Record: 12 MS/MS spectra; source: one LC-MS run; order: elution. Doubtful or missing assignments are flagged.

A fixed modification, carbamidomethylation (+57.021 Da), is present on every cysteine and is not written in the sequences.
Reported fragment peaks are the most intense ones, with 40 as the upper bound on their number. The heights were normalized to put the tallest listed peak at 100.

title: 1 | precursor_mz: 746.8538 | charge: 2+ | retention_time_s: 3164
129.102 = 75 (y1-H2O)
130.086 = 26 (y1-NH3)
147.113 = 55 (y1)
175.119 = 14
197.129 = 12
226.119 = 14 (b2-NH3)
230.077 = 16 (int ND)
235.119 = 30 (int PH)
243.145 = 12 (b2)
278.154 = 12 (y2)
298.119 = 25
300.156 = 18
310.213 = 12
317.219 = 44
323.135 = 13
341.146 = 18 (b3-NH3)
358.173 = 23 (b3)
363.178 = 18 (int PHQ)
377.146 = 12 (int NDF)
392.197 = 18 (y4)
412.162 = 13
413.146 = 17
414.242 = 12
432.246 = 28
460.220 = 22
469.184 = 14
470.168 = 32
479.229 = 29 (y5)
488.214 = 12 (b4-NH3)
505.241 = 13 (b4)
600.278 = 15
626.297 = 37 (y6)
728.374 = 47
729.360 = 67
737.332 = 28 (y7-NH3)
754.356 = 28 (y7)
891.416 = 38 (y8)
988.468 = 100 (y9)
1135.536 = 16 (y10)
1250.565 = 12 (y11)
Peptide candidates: {"KNDFPHQFSGGMK": "99%"}

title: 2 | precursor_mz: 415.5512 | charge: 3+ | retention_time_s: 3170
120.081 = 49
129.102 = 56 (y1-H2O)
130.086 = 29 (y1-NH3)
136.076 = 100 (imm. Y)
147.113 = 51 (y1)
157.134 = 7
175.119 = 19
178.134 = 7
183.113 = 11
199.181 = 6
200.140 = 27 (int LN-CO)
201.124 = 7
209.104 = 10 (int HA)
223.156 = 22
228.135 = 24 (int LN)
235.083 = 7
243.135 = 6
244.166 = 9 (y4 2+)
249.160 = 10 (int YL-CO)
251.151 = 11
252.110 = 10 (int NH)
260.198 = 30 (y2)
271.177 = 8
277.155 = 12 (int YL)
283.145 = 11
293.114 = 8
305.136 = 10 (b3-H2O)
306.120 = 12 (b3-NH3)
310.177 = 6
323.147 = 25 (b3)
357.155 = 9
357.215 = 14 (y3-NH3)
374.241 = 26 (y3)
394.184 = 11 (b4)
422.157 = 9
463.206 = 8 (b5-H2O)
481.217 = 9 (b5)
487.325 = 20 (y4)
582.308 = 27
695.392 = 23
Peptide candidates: {"ANHASNYLNLK": "99%"}

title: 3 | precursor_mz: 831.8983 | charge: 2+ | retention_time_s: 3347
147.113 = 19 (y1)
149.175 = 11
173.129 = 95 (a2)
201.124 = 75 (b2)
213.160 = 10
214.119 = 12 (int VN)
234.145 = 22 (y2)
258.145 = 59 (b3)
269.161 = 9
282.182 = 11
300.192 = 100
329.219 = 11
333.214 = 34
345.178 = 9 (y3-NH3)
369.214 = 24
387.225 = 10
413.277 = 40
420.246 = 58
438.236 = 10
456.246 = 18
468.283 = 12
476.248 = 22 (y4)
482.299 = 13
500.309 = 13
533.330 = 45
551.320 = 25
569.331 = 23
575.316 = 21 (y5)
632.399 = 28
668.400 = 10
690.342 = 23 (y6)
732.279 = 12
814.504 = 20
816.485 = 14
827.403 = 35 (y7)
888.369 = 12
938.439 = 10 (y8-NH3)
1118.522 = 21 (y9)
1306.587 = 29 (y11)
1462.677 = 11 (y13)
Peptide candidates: {"SIGVGMYQHDVNQSK": "99%"}

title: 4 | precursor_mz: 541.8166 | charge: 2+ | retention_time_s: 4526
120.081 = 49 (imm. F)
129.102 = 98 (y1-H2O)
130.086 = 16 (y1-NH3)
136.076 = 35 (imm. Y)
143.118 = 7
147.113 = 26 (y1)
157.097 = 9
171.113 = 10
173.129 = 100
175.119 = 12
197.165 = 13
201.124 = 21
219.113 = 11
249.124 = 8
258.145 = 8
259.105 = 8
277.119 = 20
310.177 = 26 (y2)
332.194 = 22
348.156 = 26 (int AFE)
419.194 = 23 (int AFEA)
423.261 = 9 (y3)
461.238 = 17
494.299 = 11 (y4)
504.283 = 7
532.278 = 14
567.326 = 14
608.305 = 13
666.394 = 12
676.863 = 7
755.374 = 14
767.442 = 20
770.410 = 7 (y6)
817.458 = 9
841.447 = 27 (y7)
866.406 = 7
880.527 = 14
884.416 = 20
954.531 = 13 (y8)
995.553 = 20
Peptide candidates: {"KLAFEALYK": "99%"}
Another precursor seems to contribute: SIEFFEGQK [z=2] - 201.124 [b2], 332.194 [y3], 461.238 [y4], 608.305 [y5], 755.374 [y6], 884.416 [y7]

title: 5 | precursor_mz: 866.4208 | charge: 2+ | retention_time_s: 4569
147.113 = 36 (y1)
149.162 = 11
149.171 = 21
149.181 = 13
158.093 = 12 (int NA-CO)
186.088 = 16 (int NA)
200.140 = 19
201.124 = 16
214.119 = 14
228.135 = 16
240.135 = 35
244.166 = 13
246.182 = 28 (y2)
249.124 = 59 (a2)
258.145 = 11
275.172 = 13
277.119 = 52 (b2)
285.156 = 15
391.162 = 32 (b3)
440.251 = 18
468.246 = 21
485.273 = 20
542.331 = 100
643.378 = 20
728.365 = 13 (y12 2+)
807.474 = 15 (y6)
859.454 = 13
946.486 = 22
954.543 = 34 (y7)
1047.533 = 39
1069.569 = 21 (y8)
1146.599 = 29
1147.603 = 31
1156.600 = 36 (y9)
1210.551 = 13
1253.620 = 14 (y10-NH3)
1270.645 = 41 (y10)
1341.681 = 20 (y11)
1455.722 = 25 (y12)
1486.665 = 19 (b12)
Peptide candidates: {"FENANSDFYRLEVK": "99%"}
Another precursor seems to contribute: VTGLNVVTSSETPGLGAK [z=2] - 201.124 [b2], 258.145 [b3], 275.172 [y3], 485.273 [b5], 542.331 [y6], 643.378 [y7], 859.454 [y9], 946.486 [y10], 1047.533 [y11], 1146.599 [y12]

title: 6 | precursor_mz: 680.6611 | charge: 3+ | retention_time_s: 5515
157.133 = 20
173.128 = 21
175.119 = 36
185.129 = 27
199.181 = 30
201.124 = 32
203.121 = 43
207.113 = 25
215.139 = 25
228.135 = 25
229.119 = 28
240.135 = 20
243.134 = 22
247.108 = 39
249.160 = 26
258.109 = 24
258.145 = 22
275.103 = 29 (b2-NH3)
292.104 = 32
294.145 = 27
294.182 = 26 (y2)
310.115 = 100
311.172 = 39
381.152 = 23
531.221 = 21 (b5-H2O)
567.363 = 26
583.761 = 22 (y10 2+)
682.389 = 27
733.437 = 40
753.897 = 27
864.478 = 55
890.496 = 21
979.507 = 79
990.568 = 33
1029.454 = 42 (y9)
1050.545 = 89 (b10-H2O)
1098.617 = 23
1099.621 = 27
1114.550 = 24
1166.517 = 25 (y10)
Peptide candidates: {"QYGAEVILHGDVYDDAFK": "60%"}

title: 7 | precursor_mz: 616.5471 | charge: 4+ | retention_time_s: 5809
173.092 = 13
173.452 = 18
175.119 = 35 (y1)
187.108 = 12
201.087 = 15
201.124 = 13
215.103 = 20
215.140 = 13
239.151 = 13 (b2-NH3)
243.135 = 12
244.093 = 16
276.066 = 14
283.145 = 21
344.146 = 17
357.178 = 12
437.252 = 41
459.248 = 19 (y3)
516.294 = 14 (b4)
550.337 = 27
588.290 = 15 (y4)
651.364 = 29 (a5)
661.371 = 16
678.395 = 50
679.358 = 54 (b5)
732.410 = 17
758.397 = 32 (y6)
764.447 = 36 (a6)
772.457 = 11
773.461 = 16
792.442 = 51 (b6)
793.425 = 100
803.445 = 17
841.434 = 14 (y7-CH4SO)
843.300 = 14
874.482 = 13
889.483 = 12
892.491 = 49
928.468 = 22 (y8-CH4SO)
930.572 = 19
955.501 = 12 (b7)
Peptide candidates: {"VRPYYIYQCDLSM[Oxidation]GLEHFR": "90%"}
Another precursor seems to contribute: FYEENCLVDQIYVR [z=3] - 437.252 [y3], 550.337 [y4], 678.395 [y5], 793.425 [y6], 843.300 [b6], 892.491 [y7]

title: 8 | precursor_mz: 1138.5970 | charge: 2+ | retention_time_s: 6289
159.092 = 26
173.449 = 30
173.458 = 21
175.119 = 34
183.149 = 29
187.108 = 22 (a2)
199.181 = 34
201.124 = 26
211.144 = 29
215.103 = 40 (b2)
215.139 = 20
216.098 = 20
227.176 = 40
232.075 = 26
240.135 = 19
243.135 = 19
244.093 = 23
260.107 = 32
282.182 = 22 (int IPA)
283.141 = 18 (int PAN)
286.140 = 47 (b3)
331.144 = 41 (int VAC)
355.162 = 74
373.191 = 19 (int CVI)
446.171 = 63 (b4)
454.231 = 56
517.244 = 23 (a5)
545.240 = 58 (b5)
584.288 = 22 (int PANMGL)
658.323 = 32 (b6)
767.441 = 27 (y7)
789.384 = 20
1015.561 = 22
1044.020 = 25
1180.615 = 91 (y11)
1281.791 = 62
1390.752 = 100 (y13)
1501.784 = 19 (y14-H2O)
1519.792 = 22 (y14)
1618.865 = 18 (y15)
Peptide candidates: {"DVACVIVEPIPANMGLIEAHK": "90%"}

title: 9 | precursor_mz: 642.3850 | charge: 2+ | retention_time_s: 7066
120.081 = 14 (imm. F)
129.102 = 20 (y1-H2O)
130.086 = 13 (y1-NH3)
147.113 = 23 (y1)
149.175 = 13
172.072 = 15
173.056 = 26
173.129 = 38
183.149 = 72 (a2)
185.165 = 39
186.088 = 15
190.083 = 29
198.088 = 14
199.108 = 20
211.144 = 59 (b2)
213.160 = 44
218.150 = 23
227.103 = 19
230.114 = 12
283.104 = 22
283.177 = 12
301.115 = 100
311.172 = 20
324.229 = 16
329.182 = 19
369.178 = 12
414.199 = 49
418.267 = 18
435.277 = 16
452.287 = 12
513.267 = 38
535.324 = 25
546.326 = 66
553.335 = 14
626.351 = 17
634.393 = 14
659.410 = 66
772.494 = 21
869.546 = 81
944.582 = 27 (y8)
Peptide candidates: {"IPEPDIVIFLK": "90%"}
Another precursor seems to contribute: DGQIVIVGTGLPLIGATVAK [z=3] - 173.056 [b2], 218.150 [y2], 301.115 [b3], 414.199 [b4], 418.267 [y4], 513.267 [b5], 546.326 [y6], 626.351 [b6], 659.410 [y7], 772.494 [y8], 869.546 [y9]

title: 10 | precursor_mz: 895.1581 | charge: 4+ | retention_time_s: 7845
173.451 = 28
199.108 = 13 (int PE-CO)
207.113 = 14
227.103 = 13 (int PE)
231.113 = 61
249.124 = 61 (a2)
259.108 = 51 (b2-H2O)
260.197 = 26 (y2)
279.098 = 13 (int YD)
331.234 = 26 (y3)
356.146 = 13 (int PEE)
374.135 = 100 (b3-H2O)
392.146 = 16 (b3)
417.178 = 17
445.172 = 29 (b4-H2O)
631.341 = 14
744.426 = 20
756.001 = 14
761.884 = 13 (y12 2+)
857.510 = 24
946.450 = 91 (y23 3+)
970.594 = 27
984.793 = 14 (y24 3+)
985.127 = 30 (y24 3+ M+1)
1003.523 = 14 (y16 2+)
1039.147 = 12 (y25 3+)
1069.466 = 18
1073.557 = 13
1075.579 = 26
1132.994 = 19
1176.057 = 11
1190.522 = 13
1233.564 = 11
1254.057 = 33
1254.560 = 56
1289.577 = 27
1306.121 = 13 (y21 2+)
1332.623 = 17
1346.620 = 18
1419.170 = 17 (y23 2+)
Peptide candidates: {"EFDAYDPEEMTEDVIRDREEMFEQLEALK": "90%"}

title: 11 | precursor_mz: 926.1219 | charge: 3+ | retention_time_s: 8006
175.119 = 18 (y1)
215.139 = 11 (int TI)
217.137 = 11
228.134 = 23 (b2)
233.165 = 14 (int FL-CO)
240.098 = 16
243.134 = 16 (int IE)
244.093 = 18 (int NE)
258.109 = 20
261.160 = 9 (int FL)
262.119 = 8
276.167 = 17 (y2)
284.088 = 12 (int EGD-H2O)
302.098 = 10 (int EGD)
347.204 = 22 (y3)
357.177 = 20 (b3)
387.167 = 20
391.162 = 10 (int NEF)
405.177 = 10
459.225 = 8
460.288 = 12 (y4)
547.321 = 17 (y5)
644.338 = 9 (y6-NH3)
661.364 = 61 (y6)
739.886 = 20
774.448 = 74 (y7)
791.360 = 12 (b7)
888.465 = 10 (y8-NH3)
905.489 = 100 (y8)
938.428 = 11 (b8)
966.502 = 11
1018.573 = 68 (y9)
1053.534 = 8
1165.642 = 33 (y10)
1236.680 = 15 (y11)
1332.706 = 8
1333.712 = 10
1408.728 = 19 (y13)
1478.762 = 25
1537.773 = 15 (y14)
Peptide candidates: {"LNEFTADFSTIEGDAFLMLNSLATR": "99%"}

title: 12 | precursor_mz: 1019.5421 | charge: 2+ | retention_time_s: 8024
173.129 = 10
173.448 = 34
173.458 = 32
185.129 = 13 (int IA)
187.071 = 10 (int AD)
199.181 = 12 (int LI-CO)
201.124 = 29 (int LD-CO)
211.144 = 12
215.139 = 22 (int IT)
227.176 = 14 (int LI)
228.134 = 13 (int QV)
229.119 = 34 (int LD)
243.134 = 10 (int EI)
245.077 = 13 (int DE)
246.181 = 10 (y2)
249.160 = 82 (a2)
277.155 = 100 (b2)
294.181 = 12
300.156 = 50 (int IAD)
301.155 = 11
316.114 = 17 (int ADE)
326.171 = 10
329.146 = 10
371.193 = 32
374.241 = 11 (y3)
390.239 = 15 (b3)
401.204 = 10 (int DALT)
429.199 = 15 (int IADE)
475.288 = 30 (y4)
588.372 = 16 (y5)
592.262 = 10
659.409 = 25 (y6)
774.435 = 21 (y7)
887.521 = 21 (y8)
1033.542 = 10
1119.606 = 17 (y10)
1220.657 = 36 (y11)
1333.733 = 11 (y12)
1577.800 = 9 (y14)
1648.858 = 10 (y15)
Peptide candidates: {"YLIADEITTMLDALTQVK": "99%"}

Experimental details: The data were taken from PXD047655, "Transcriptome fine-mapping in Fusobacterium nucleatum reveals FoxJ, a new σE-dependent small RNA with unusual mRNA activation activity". The sample was sourced from Fusobacterium nucleatum subsp. nucleatum ATCC 23726. Protease used: trypsin. Setup: Orbitrap Fusion, HCD.